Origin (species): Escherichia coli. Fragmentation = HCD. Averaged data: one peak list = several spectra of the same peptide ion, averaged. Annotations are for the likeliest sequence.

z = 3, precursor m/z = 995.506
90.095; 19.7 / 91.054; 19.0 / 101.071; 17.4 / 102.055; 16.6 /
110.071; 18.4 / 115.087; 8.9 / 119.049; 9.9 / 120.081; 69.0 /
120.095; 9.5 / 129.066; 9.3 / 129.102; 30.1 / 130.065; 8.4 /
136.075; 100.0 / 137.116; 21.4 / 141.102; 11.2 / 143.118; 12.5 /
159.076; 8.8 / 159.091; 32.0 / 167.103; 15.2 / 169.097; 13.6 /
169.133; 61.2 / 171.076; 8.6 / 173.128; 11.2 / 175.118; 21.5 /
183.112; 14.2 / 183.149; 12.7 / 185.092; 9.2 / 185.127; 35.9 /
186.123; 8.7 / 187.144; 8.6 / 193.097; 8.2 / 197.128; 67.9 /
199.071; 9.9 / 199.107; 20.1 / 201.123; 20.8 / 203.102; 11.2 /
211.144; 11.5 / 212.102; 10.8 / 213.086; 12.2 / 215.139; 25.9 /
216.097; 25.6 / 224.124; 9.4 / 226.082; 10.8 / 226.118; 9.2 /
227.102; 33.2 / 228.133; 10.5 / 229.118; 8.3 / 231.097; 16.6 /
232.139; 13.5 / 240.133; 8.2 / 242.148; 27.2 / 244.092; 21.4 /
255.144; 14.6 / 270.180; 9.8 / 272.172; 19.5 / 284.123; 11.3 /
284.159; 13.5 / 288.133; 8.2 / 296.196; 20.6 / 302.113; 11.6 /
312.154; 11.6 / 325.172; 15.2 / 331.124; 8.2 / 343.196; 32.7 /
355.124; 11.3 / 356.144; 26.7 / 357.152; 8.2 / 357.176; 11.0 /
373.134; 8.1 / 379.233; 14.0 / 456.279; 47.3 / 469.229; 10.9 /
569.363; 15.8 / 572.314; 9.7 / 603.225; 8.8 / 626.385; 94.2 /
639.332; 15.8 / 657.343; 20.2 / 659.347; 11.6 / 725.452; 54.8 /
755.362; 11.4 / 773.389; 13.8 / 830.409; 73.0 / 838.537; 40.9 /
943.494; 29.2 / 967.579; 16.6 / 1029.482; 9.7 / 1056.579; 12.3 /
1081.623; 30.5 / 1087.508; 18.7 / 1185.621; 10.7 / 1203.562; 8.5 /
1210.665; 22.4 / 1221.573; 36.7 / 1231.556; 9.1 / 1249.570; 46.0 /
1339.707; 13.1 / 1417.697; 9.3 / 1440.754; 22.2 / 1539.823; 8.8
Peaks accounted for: E immonium 102.06; W immonium 159.09; a(2) 173.13; y(1) 175.12; b(2)-H2O 183.11; b(2) 201.12; y(2)-NH3 255.14; y(2) 272.17; b(3)-H2O 284.16; y(6) 572.31; y(7) 659.35; y(8) 773.39; y(9) 830.41; y(10) 943.49; y(11) 1056.58; y(12) 1185.62; b(13)-H2O 1440.75
Rank 1: ISTWLELMKADGIN(+0.98)PEELLGNSSAAAPR
Confidence in the match: probable, 90%
Explained intensity: 17%
Species: Escherichia coli
Residues the ladder does not order: I1-S2, T3-E16, S23-A26